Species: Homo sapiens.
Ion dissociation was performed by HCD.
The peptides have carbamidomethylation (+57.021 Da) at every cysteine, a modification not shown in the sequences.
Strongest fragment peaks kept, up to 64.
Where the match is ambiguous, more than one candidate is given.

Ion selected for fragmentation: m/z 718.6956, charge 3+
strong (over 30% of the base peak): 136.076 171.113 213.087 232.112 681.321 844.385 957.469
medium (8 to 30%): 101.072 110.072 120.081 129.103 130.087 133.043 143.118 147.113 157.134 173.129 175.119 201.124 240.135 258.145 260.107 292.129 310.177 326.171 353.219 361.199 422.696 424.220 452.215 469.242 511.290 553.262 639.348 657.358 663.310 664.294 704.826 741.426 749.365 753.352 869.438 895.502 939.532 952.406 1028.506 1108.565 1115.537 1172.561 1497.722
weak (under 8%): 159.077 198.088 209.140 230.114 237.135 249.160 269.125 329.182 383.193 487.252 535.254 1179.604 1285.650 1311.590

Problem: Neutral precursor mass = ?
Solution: The calculation (m/z − 1.00728) × 3 returns 2153.065 Da.

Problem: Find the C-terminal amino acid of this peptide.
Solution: The residue is lysine (K).

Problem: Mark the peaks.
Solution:
| m/z | ion |
|---|---|
| 101.07 | imm. Q |
| 129.10 | y(1)-18 |
| 130.09 | y(1)-17 |
| 136.08 | imm. Y |
| 143.12 | a(2) |
| 147.11 | y(1) |
| 159.08 | int. AS |
| 171.11 | b(2) |
| 173.13 | int. SL-28 |
| 201.12 | int. SL |
| 213.09 | int. PD |
| 230.11 | int. TQ |
| 240.14 | b(3)-18 |
| 258.15 | b(3) |
| 292.13 | int. YQ |
| 310.18 | y(2) |
| 326.17 | int. PDL |
| 329.18 | int. ASLG |
| 353.22 | b(4)-18 |
| 383.19 | int. PDLG |
| 422.70 | y(6)^2 |
| 424.22 | y(3) |
| 511.29 | b(6)-18 |
| 535.25 | y(4)-18 |
| 553.26 | y(4) |
| 639.35 | b(7)-18 |
| 657.36 | b(7) |
| 663.31 | y(5)-18 |
| 664.29 | y(5)-17 |
| 681.32 | y(5) |
| 749.37 | y(13)^2 |
| 844.39 | y(6) |
| 869.44 | b(9) |
| 957.47 | y(7) |
| 1028.51 | y(8) |
| 1108.57 | b(12)-18 |
| 1115.54 | y(9) |
| 1172.56 | y(10) |
| 1179.60 | b(13)-18 |
| 1285.65 | y(11) |
| 1497.72 | y(13) |

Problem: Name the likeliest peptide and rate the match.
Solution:
1. VASLGTQPDLGSALYQENYK	99%